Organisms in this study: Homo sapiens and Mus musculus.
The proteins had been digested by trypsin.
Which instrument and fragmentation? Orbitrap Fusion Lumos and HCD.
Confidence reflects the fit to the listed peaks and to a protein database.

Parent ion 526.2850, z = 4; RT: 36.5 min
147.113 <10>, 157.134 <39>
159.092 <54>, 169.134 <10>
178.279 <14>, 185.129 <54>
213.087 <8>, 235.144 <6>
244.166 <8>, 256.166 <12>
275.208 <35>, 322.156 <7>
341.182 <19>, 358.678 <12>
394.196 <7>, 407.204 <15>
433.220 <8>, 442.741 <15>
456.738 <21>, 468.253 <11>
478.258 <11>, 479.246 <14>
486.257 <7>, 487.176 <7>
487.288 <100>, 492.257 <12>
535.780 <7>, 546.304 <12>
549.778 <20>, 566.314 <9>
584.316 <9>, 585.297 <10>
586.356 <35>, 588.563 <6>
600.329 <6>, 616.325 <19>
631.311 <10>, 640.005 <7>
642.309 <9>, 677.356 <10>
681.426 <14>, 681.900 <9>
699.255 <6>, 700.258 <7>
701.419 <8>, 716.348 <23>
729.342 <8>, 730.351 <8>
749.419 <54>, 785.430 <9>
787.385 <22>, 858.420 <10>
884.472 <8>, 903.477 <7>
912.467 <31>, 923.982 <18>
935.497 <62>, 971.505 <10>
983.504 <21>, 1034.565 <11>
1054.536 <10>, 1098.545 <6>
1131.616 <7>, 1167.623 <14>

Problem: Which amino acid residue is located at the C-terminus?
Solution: K, that is, lysine.

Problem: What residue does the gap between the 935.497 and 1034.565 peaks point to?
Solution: Between the peaks lies a gap of 99.068, matching valine (V), for which the residue mass is 99.068.

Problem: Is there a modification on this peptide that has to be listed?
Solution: No reportable modification.

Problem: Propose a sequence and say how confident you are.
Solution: LAAPGRSNFGPVWYVPDKK, probability 0.99

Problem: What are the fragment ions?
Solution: [(147.113, "y1"), (275.208, "y2"), (487.288, "y4"), (586.356, "y5"), (749.419, "y6"), (935.497, "y7"), (468.253, "y7^2"), (1034.565, "y8"), (1131.616, "y9"), (566.314, "y9^2"), (923.982, "y16^2"), (616.325, "y16^3"), (640.005, "y17^3"), (185.129, "b2"), (256.166, "b3"), (971.505, "b10"), (486.257, "b10^2"), (1167.623, "b12"), (584.316, "b12^2"), (677.356, "b13^2"), (235.144, "y4-H2O^2"), (157.134, "a2"), (213.087, "int(PD)"), (341.182, "int(PDK)"), (159.092, "immonium W")]

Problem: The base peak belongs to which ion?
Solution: The peak at m/z 487.288 belongs to y4, i.e. the last 4 residues (PDKK), charge 1+.

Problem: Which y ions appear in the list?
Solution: y1, y2, y4, y5, y6, y7, y8, y9, y16 and y17.

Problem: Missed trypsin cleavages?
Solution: 2, on the C-terminal side of R6 and K18.

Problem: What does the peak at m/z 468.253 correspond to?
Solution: Ion y7^2 is the peak at m/z 468.253: the last 7 residues (WYVPDKK), charge 2+.